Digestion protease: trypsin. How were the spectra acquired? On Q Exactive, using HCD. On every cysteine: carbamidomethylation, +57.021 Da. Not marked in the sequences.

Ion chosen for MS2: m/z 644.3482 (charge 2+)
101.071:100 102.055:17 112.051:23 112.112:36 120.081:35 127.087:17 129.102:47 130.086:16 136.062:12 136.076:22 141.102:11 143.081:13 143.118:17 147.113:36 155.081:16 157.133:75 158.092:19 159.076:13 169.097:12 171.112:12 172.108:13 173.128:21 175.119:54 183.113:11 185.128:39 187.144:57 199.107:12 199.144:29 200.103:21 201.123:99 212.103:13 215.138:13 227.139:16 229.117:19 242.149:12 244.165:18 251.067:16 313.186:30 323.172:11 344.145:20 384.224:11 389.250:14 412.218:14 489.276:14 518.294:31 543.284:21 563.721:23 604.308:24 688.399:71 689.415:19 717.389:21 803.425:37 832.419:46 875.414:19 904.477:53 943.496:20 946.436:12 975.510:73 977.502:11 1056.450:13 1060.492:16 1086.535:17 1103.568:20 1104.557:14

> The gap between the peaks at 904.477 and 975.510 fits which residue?
The two peaks differ by 71.033; this matches alanine (A), residue mass 71.037.

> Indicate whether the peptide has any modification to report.
Nope.

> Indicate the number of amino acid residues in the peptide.
Number of residues: 12.

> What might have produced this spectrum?
ALQATDGIETLR
Conf.: 0.99
Also possible: n/a

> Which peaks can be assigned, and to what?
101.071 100 Q immonium
102.055 17 E immonium
112.051 23 unassigned
112.112 36 unassigned
120.081 35 unassigned
127.087 17 unassigned
129.102 47 unassigned
130.086 16 unassigned
136.062 12 unassigned
136.076 22 unassigned
141.102 11 unassigned
143.081 13 unassigned
143.118 17 unassigned
147.113 36 unassigned
155.081 16 unassigned
157.133 75 a_2
158.092 19 y_1-NH3
159.076 13 unassigned
169.097 12 unassigned
171.112 12 unassigned
172.108 13 unassigned
173.128 21 unassigned
175.119 54 y_1
183.113 11 unassigned
185.128 39 b_2
187.144 57 unassigned
199.107 12 unassigned
199.144 29 unassigned
200.103 21 unassigned
201.123 99 unassigned
212.103 13 unassigned
215.138 13 unassigned
227.139 16 unassigned
229.117 19 unassigned
242.149 12 unassigned
244.165 18 unassigned
251.067 16 unassigned
313.186 30 b_3
323.172 11 unassigned
344.145 20 unassigned
384.224 11 b_4
389.250 14 y_3
412.218 14 unassigned
489.276 14 unassigned
518.294 31 y_4
543.284 21 y_10-H2O++
563.721 23 unassigned
604.308 24 unassigned
688.399 71 y_6
689.415 19 unassigned
717.389 21 unassigned
803.425 37 y_7
832.419 46 unassigned
875.414 19 unassigned
904.477 53 y_8
943.496 20 unassigned
946.436 12 unassigned
975.510 73 y_9
977.502 11 unassigned
1056.450 13 unassigned
1060.492 16 unassigned
1086.535 17 y_10-NH3
1103.568 20 y_10
1104.557 14 unassigned

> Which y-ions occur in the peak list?
y1, y3, y4, y6, y7, y8, y9 and y10.

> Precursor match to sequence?
The computed m/z is 644.3488; the error is therefore -0.9 ppm.

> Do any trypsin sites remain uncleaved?
No missed sites.

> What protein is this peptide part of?
Uncharacterized protein (D9Q98_002943, A0A9D4YZR0), residues 202 to 213 (shared; other genes: 1).